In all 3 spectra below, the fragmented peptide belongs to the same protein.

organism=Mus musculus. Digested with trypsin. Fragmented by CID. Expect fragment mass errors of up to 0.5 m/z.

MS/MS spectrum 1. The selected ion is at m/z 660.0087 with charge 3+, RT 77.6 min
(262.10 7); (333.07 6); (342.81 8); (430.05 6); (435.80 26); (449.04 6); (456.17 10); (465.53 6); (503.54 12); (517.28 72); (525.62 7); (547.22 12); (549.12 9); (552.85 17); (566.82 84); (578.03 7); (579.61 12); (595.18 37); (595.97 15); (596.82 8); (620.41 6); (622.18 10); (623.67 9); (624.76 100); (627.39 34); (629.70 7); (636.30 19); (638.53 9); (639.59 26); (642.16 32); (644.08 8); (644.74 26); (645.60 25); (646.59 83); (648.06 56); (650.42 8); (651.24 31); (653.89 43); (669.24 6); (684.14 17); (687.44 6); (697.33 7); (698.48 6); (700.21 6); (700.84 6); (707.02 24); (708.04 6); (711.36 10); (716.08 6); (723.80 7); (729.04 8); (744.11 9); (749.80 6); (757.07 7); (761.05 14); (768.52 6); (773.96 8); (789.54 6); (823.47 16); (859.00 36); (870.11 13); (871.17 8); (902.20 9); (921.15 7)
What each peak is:
mz,ion
262.10,y2
333.07,y3
547.22,y5
707.02,y6
921.15,y8
642.16,b4
579.61,b9^2
636.30,b10^2
823.47,b13^2
859.00,b14^2
902.20,b15^2
627.39,b10-H2O^2
653.89,p-H2O^3
708.04,y6 iso1
Peptide candidates:
* [TMT6plex]-EGILDTAQTIC[Carbamidomethyl]DVASR	almost certain, 99%

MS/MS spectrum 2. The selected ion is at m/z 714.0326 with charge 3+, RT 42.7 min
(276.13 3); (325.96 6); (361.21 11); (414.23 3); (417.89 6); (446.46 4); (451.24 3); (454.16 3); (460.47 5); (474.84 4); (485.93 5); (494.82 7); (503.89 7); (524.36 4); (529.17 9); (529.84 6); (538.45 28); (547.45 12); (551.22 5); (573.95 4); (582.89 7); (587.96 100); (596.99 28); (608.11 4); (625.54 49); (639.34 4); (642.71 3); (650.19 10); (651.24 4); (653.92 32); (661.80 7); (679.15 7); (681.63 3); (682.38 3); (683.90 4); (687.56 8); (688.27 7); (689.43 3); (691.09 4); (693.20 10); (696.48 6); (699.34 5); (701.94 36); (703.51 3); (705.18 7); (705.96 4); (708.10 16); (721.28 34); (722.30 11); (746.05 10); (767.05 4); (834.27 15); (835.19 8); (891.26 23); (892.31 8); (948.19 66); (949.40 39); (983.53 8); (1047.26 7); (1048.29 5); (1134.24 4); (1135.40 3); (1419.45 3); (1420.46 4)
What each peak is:
mz,ion
608.11,y4
834.27,y6
891.26,y7
948.19,y8
1047.26,y9
1134.24,y10
661.80,y12^2
1419.45,y13
746.05,y14^2
414.23,b2
551.22,b3
276.13,b3^2
650.19,b4
721.28,b5
361.21,b5^2
547.45,b9^2
596.99,b10^2
625.54,b11^2
653.92,b12^2
983.53,b17^2
538.45,b9-H2O^2
587.96,b10-H2O^2
693.20,b13-H2O^2 or a5
701.94,b13^2 or y13-NH3^2
708.10,p-H2O^3
651.24,b4 iso1
722.30,b5 iso1
835.19,y6 iso1
892.31,y7 iso1
1048.29,y9 iso1
1135.40,y10 iso1
Peptide candidates:
* [TMT6plex]-ALHVAPTSSVGGPEC[Carbamidomethyl]C[Carbamidomethyl]LR	almost certain, 99%

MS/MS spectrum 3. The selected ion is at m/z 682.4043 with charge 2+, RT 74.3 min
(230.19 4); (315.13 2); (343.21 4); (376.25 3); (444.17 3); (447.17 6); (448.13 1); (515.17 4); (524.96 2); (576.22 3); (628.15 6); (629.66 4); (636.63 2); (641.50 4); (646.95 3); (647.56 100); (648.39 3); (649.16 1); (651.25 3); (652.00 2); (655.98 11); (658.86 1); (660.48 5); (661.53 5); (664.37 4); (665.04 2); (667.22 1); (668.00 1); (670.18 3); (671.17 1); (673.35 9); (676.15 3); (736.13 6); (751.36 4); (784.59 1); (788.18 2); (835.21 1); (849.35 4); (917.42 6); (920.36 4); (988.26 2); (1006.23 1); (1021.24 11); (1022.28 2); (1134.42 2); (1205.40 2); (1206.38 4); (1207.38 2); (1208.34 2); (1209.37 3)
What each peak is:
mz,ion
376.25,y1
447.17,y2
576.22,y3
736.13,y4
849.35,y5
920.36,y6
1021.24,y7
343.21,b1
444.17,b2
515.17,b3
628.15,b4
788.18,b5
917.42,b6
988.26,b7
315.13,a1
673.35,p-H2O^2
448.13,y2 iso1
1022.28,y7 iso1
Peptide candidates:
* [TMT6plex]-ITALC[Carbamidomethyl]EAK[TMT6plex]	almost certain, 99%

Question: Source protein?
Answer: Autophagy-related protein 2 homolog A (Atg2a, Q6P4T0).